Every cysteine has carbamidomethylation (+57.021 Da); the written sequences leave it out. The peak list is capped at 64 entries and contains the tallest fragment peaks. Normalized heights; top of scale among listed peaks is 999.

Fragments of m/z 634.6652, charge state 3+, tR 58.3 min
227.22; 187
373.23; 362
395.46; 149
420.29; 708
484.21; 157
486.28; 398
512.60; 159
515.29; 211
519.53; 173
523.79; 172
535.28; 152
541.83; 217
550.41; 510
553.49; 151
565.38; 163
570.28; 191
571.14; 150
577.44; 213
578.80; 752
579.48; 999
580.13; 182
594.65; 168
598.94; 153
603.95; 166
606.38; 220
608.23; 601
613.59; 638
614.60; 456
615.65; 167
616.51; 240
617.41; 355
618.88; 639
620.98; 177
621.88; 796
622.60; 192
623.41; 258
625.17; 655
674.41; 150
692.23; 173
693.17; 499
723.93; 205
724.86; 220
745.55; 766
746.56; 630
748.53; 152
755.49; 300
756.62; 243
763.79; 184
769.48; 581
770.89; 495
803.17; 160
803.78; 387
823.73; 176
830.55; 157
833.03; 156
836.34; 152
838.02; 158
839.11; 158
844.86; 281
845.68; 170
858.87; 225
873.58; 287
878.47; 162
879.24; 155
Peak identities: 420.29 is y3; 535.28 is y4; 550.41 is y9^2; 578.80 is y10^2; 745.55 is y6; 873.58 is y7; 878.47 is b16^2
Best candidate: ANVKGYLGPEQLPDCLK (confidence 0.98)
Formula: C84H136N22O26S
Calculated monoisotopic mass: 1900.9717 Da
Precursor mass error: +1.1 ppm
Share of listed intensity explained: 17%
Cleavages seen: 7 of 16
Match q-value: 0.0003
Protein match: Malate dehydrogenase, mitochondrial (Mdh2, P08249)
Location: 75-91
Species: Mus musculus

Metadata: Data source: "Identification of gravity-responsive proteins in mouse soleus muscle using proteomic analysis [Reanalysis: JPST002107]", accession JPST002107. Species of origin: Mus musculus. The proteins were cleaved with trypsin. Fragment spectra were generated by CID and measured on LTQ Orbitrap Elite. MS2 resolution: low (0.5 m/z tolerance).